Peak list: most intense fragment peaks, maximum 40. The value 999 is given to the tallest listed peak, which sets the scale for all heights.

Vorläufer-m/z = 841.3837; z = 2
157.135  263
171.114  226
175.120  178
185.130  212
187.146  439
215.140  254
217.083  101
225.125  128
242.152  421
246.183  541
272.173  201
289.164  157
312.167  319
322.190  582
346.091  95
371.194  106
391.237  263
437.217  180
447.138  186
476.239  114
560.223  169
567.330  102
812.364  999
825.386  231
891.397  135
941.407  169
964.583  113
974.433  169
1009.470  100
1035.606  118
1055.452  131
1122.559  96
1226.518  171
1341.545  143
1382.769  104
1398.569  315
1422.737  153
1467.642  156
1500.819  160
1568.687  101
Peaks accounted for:
y1+ +R: 175.120
y2+ +F: 322.190
y3+ +D: 437.217
y6+ +PYD: 812.364
y7+ +E: 941.407
y8+ +N: 1055.452
y10+ +GN: 1226.518
y11+ +D: 1341.545
y12+ +G: 1398.569
b2+ +GL: 171.114
Likeliest peptide: GLLGDGNNEPYDDFR, probability 0.99
Mods: none | Backbone bonds with an ion: 10 of 14 | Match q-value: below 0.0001 | Measured neutral mass: 1680.753 Da

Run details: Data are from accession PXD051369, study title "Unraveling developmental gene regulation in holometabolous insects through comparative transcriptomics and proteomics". The sample was obtained from Bombyx mori. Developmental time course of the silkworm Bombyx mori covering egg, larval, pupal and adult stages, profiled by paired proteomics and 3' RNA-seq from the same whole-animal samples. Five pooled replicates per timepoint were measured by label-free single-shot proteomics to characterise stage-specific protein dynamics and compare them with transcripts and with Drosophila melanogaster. Sample conditions: material: whole animal; time: egg, freshly laid (white); stage: egg. The digesting enzyme was trypsin. Setup: Orbitrap Exploris 480, HCD.